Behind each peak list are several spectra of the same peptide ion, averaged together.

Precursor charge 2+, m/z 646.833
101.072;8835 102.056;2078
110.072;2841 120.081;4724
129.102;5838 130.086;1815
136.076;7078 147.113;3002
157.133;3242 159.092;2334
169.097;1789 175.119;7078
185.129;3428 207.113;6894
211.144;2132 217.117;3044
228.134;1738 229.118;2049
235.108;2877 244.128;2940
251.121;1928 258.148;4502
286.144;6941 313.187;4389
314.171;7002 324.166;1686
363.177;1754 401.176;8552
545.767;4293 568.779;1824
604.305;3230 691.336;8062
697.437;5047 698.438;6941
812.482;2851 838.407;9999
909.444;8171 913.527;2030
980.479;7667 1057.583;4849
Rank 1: LAQAAFSSLNDR 0.99
Modified residues: none | Molecular formula: C55H89N17O19 | Calculated mass: 1291.6521 Da | Share of listed intensity explained: 41% | Cleavages seen: 7 of 11 | From protein: Multidrug resistance-like ATP-binding protein MdlA (mdlA, P77265) | Order taken from the database: L1-A2, S8-D11
Peak annotations:
101.072;8835 [Q immonium] 102.056;2078 [?]
110.072;2841 [?] 120.081;4724 [F immonium]
129.102;5838 [?] 130.086;1815 [?]
136.076;7078 [?] 147.113;3002 [?]
157.133;3242 [a2] 159.092;2334 [?]
169.097;1789 [?] 175.119;7078 [y1]
185.129;3428 [b2] 207.113;6894 [?]
211.144;2132 [?] 217.117;3044 [?]
228.134;1738 [?] 229.118;2049 [?]
235.108;2877 [?] 244.128;2940 [?]
251.121;1928 [?] 258.148;4502 [?]
286.144;6941 [?] 313.187;4389 [b3]
314.171;7002 [?] 324.166;1686 [?]
363.177;1754 [?] 401.176;8552 [?]
545.767;4293 [y10-H2O^2+] 568.779;1824 [?]
604.305;3230 [y5] 691.336;8062 [y6]
697.437;5047 [?] 698.438;6941 [?]
812.482;2851 [?] 838.407;9999 [y7]
909.444;8171 [y8] 913.527;2030 [?]
980.479;7667 [y9] 1057.583;4849 [?]

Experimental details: Taxonomy: Escherichia coli. Peptides were fragmented with HCD.